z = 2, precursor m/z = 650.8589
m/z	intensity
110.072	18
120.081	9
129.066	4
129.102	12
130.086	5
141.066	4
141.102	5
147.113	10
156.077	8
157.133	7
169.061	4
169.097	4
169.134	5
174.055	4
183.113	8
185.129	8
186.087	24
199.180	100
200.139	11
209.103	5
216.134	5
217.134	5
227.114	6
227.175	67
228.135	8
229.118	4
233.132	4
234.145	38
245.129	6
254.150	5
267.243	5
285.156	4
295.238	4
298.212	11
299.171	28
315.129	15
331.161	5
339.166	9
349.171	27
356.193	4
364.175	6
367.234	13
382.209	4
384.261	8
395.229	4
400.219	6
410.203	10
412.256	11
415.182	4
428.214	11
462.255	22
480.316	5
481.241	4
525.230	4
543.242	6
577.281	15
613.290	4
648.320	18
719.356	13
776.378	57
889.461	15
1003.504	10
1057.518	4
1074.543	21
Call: ILANLGAADIDSK, 99%
PTMs: none; Mass error: -0.1 ppm; Explained intensity: 76%; Precursor neutral mass: 1299.703 Da
Annotated peaks: 129.066 -> int. GA, 129.102 -> y1-H2O, 130.086 -> y1-NH3, 147.113 -> y1, 157.133 -> int. LA-CO, 185.129 -> int. LA, 186.087 -> int. AN, 199.180 -> a2, 200.139 -> int. NL-CO, 216.134 -> y2-H2O, 227.175 -> b2, 228.135 -> int. NL, 229.118 -> int. DI, 234.145 -> y2, 285.156 -> int. NLG, 298.212 -> b3, 299.171 -> int. LAN, 315.129 -> int. GAAD, 331.161 -> y3-H2O, 349.171 -> y3, 356.193 -> int. ANLG, 384.261 -> a4, 395.229 -> b4-NH3, 412.256 -> b4, 415.182 -> int. ADID, 462.255 -> y4, 577.281 -> y5, 648.320 -> y6, 719.356 -> y7, 776.378 -> y8, 889.461 -> y9, 1003.504 -> y10, 1057.518 -> y11-NH3, 1074.543 -> y11

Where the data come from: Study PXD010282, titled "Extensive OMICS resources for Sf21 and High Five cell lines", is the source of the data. Species listed for the study: Spodoptera frugiperda and Trichoplusia ni. Recorded for this sample: strain: Sf21; material: cells; extract: tryptic peptides, high pH reversed-phase prefractionated; method: MaxQuant Andromeda peak list, HCD FTMS. Proteolysis: trypsin. Peaks come from MaxQuant's processed lists, in which most multiply charged fragments are given as 1+.